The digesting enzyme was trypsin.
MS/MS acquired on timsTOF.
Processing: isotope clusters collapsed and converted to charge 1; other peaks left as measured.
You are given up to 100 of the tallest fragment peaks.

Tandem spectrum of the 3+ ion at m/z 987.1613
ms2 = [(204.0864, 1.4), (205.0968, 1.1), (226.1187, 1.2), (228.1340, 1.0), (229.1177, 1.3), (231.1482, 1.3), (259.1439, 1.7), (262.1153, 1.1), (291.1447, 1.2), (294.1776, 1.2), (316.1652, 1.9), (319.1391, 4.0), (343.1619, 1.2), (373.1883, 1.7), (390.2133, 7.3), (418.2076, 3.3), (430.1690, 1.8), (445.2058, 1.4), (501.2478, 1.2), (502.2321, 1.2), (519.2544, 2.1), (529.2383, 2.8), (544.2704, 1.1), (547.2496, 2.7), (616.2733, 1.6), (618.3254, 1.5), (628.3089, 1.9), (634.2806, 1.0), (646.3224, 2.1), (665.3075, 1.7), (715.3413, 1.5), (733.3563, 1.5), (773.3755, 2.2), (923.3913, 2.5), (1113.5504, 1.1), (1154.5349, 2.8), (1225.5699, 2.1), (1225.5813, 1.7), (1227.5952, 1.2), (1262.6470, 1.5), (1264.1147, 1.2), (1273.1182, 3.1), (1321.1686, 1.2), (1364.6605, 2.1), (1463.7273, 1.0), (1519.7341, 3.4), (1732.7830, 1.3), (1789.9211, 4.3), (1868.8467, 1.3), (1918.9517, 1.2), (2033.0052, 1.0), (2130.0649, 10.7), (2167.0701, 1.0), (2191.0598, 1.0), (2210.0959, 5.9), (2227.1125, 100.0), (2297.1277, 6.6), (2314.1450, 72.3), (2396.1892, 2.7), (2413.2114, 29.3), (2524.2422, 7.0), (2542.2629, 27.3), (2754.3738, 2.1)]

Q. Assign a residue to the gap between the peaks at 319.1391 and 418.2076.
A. The observed gap, 99.0685, agrees with the residue mass of valine (V), 99.0684.

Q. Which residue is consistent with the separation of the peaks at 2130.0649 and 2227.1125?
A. Observed 97.0476, residue mass 97.0528, matched to proline (P).

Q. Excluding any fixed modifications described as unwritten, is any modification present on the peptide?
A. Yes. Modification(s): deamidation on Q6.

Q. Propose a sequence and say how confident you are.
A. GFGGVQ[Deamidated]VSPPNENIVVHNPSRPWWER (confident)

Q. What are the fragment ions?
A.
205.0968	b(2)
228.1340	NI internal
229.1177	VQ[Deamidated] internal
262.1153	b(3)
291.1447	a(4)
319.1391	b(4)
343.1619	GGVQ[Deamidated] internal
390.2133	a(5)
418.2076	b(5)
519.2544	a(6)
529.2383	b(6)-H2O
547.2496	b(6)
618.3254	a(7)
628.3089	b(7)-H2O
646.3224	b(7)
715.3413	b(8)-H2O
733.3563	b(8)
773.3755	y(5)
1113.5504	y(8)
1227.5952	y(9)
1321.1686	y(22)++
1364.6605	y(10)
1463.7273	y(11)
1789.9211	y(14)
1918.9517	y(15)
2033.0052	y(16)
2130.0649	y(17)
2210.0959	y(18)-NH3
2227.1125	y(18)
2297.1277	y(19)-NH3
2314.1450	y(19)
2396.1892	y(20)-NH3
2413.2114	y(20)
2524.2422	y(21)-H2O
2542.2629	y(21)

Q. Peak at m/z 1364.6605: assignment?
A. The identity of the m/z 1364.6605 peak is y(10): the last 10 residues (HNPSRPWWER), charge 1+.